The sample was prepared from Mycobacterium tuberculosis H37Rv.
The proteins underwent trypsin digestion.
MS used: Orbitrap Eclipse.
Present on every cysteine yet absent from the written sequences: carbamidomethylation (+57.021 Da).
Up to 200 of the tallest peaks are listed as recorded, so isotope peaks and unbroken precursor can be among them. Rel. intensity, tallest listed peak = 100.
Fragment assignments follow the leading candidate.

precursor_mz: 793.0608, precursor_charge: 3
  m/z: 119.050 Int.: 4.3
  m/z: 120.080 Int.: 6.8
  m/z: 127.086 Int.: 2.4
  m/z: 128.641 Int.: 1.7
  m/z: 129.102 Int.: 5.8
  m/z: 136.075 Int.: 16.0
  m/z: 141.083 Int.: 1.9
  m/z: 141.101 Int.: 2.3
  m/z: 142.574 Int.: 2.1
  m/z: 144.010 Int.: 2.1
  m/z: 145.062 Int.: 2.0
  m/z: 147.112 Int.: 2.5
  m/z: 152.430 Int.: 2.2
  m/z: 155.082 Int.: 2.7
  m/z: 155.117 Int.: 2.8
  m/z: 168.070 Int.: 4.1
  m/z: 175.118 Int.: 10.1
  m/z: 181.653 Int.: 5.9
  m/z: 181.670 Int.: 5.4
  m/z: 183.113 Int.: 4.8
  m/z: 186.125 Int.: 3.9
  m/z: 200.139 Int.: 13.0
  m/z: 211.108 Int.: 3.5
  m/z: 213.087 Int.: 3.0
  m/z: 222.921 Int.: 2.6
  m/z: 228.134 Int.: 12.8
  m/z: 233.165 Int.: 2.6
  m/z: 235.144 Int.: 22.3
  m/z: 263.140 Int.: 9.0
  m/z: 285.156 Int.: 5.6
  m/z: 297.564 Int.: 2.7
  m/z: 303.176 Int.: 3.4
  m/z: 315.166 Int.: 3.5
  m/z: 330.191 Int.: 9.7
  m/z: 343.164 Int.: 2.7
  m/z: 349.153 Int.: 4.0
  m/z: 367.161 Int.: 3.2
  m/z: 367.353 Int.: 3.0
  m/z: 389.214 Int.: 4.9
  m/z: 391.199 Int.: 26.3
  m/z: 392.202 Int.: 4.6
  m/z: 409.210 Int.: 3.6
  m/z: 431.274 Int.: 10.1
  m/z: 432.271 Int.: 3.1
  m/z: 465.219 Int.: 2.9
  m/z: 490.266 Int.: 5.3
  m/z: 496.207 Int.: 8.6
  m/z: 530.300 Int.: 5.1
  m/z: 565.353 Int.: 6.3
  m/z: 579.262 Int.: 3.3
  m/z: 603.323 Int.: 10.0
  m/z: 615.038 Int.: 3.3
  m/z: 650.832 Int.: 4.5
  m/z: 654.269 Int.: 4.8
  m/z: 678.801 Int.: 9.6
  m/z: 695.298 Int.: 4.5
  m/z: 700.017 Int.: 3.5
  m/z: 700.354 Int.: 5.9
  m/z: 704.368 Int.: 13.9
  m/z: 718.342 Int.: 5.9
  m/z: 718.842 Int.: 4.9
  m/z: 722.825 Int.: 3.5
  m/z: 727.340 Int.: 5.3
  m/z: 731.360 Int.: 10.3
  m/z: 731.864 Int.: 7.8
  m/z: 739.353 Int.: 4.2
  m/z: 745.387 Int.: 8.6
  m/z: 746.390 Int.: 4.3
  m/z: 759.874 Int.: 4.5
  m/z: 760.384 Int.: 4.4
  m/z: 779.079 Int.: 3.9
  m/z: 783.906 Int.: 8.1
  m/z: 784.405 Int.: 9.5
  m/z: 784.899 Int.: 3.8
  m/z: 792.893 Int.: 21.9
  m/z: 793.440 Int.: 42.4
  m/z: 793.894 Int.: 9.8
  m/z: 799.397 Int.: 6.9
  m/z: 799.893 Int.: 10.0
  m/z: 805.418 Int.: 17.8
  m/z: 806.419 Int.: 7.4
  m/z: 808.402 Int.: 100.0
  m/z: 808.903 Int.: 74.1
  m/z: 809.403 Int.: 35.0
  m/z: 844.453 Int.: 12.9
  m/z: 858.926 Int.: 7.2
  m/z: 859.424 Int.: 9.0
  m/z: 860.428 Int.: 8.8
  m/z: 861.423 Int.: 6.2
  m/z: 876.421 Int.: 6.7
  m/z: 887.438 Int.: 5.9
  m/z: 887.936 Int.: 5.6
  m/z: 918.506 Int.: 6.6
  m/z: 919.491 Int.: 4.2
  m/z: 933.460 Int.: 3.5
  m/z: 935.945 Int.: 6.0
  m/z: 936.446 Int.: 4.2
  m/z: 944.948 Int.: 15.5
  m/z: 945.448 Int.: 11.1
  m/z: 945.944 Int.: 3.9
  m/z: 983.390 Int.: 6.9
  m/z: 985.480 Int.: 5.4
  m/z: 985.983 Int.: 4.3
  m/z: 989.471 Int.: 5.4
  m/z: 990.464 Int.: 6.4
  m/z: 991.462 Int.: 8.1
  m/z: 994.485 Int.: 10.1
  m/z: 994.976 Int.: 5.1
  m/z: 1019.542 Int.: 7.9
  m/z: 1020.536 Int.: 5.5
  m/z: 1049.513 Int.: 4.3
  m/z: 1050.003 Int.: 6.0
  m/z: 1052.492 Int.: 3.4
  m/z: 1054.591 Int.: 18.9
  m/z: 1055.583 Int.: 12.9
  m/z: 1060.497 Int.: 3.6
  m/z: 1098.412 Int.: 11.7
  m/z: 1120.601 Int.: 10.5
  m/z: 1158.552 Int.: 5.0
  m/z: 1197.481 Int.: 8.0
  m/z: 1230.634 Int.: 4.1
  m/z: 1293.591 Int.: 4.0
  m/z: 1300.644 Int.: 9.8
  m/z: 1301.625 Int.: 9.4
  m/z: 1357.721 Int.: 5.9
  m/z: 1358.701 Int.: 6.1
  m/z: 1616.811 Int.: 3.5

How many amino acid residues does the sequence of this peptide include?
It has 23 residues.

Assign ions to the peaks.
y1 +R at 175.118, y4 +AGK at 431.274, y6 +GD at 603.323, y7 +T at 704.368, y8 +T at 805.418, y9 +L at 918.506, y10 +T at 1019.542, y11 +T at 1120.601, y14^2 +PDE at 731.360, y15^2 +G at 759.874, y16^2 +P at 808.402, y17^2 +T at 858.926, y18^2 +G at 887.438, b2 +YV at 263.140, b3 +Q at 391.199, b4 +V at 490.266, b8 at 859.424, y16-H2O^2 at 799.397, y16-NH3^2 at 799.893, y19-NH3^2 at 935.945, y20-NH3^2 at 985.480, y21-NH3^2 at 1049.513, a2 at 235.144, PG-CO internal at 127.086, PG internal at 155.082, GK internal at 186.125, VQ-CO internal at 200.139, PD internal at 213.087, VQ internal at 228.134, PGPD internal at 367.161, PGPDE internal at 496.207, Imm-Y at 136.075, b3+i at 392.202, y14^2+i at 731.864, y8+i at 806.419, y16^2+i at 808.903, y16^2+2i at 809.403, b8+i at 860.428, y18^2+i at 887.936, y19-NH3^2+i at 936.446, y20-NH3^2+i at 985.983

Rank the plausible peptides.
YVQVNGTPGPDETTLTTGDAGKR (0.99)